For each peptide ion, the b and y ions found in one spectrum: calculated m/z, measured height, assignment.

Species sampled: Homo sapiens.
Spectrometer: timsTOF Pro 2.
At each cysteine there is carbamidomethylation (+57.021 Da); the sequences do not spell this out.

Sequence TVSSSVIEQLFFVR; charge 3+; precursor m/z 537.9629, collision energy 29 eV
(274.187, 43) "y2"|(421.256, 100) "y3"|(561.288, 31) "b6"
(568.324, 73) "y4"|(674.372, 20) "b7"|(681.408, 59) "y5"
(803.415, 30) "b8"|(809.467, 55) "y6"|(931.473, 44) "b9"
(938.509, 98) "y7"|(1044.557, 21) "b10"|(1051.594, 28) "y8"
(1150.662, 4) "y9"|(1237.694, 19) "y10"

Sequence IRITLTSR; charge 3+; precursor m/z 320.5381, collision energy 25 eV
(262.151, 97) "y2"|(270.192, 100) "b2"|(363.199, 62) "y3"
(383.277, 57) "b3"|(423.761, 31) "y7^2"|(476.283, 41) "y4"
(484.324, 95) "b4"|(577.330, 45) "y5"|(597.408, 60) "b5"
(690.414, 51) "y6"|(785.488, 6) "b7"

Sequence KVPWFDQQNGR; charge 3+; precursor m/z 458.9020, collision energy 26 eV
(301.654, 5) "y5^2"|(346.183, 35) "y3"|(387.203, 42) "b6^2"
(451.232, 24) "b7^2"|(474.242, 100) "y4"|(511.303, 54) "b4"
(574.268, 15) "y9^2"|(602.300, 38) "y5"|(658.371, 40) "b5"
(717.327, 49) "y6"|(773.398, 73) "b6"|(864.396, 42) "y7"
(901.457, 30) "b7"|(1050.475, 33) "y8"

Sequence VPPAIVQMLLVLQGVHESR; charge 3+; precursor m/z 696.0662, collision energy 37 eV
(262.151, 58) "y2"|(314.164, 66) "y5^2"|(365.218, 74) "b4"
(391.194, 69) "y3"|(463.246, 100) "y8^2"|(478.302, 59) "b5"
(512.780, 66) "y9^2"|(528.253, 46) "y4"|(569.322, 57) "y10^2"
(625.864, 61) "y11^2"|(627.321, 41) "y5"|(684.342, 66) "y6"
(691.385, 57) "y12^2"|(705.429, 42) "b7"|(755.414, 14) "y13^2"
(804.948, 65) "y14^2"|(812.401, 77) "y7"|(836.470, 61) "b8"
(861.490, 79) "y15^2"|(925.485, 69) "y8"|(945.535, 55) "y17^2"
(949.554, 8) "b9"|(1024.553, 81) "y9"|(1062.638, 46) "b10"
(1137.637, 6) "y10"|(1161.706, 14) "b11"|(1250.722, 33) "y11"
(1381.762, 47) "y12"

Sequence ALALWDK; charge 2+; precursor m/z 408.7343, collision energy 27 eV
(448.219, 75) "y3"|(555.329, 25) "b5"|(561.303, 31) "y4"
(632.340, 100) "y5"|(745.424, 85) "y6"

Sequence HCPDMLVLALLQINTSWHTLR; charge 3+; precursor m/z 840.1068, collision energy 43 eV
(288.203, 31) "y2"|(298.097, 22) "b2"|(356.698, 42) "y5^2"
(377.654, 50) "b6^2"|(389.251, 33) "y3"|(400.214, 32) "y6^2"
(427.188, 35) "b7^2"|(483.730, 50) "b8^2"|(510.177, 29) "b4"
(519.249, 90) "b9^2"|(526.310, 31) "y4"|(564.301, 40) "y9^2"
(575.791, 37) "b10^2"|(632.333, 37) "b11^2"|(641.217, 18) "b5"
(684.873, 46) "y11^2"|(696.362, 33) "b12^2"|(712.389, 42) "y5"
(752.904, 27) "b13^2"|(754.301, 50) "b6"|(799.421, 63) "y6"
(809.926, 24) "b14^2"|(833.475, 36) "y14^2"|(853.370, 100) "b7"
(883.010, 31) "y15^2"|(900.469, 26) "y7"|(939.552, 32) "y16^2"
(966.454, 31) "b8"|(1005.072, 34) "y17^2"|(1014.512, 30) "y8"
(1037.491, 55) "b9"|(1111.112, 37) "y19^2"|(1127.596, 58) "y9"
(1150.575, 34) "b10"|(1255.654, 35) "y10"|(1263.659, 18) "b11"
(1368.738, 8) "y11"|(1665.943, 23) "y14"

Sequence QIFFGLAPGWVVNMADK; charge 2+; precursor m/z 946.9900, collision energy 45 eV
(242.150, 60) "b2"|(333.177, 27) "y3"|(389.218, 62) "b3"
(464.217, 28) "y4"|(536.287, 35) "b4"|(578.260, 60) "y5"
(593.308, 37) "b5"|(677.329, 50) "y6"|(706.392, 26) "b6"
(776.397, 29) "y7"|(777.429, 100) "b7"|(962.476, 31) "y8"
(1019.498, 23) "y9"|(1116.551, 78) "y10"|(1117.583, 60) "b10"
(1187.588, 34) "y11"|(1216.651, 11) "b11"|(1300.672, 17) "y12"
(1357.693, 23) "y13"|(1429.763, 8) "b13"|(1504.762, 16) "y14"
(1651.830, 27) "y15"

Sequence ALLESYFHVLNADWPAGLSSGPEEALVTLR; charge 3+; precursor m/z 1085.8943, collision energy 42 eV
(389.251, 68) "y3"|(488.319, 56) "y4"|(514.287, 43) "b5"
(514.293, 60) "y9^2"|(542.803, 44) "y10^2"|(601.403, 56) "y5"
(629.836, 60) "y12^2"|(672.440, 58) "y6"|(677.350, 44) "b6"
(679.859, 42) "b12^2"|(686.378, 46) "y13^2"|(714.888, 64) "y14^2"
(737.372, 52) "b13^2"|(798.933, 90) "y16^2"|(801.483, 36) "y7"
(824.419, 40) "b7"|(830.412, 63) "b14^2"|(878.938, 45) "b15^2"
(891.973, 78) "y17^2"|(914.457, 43) "b16^2"|(930.525, 24) "y8"
(942.968, 6) "b17^2"|(949.486, 39) "y18^2"|(961.478, 35) "b8"
(985.005, 59) "y19^2"|(999.510, 34) "b18^2"|(1027.578, 54) "y9"
(1042.026, 69) "y20^2"|(1043.026, 60) "b19^2"|(1060.546, 22) "b9"
(1084.600, 92) "y10"|(1086.542, 100) "b20^2"|(1098.568, 19) "y21^2"
(1115.052, 44) "b21^2"|(1171.632, 53) "y11"|(1173.630, 25) "b10"
(1216.632, 52) "y23^2"|(1228.100, 21) "b23^2"|(1258.664, 35) "y12"
(1287.673, 34) "b11"|(1290.166, 23) "y24^2"|(1292.621, 25) "b24^2"
(1358.710, 38) "b12"|(1371.698, 74) "y25^2"|(1371.748, 47) "y13"
(1428.769, 31) "y14"|(1473.737, 34) "b13"|(1596.859, 30) "y16"
(1659.817, 28) "b14"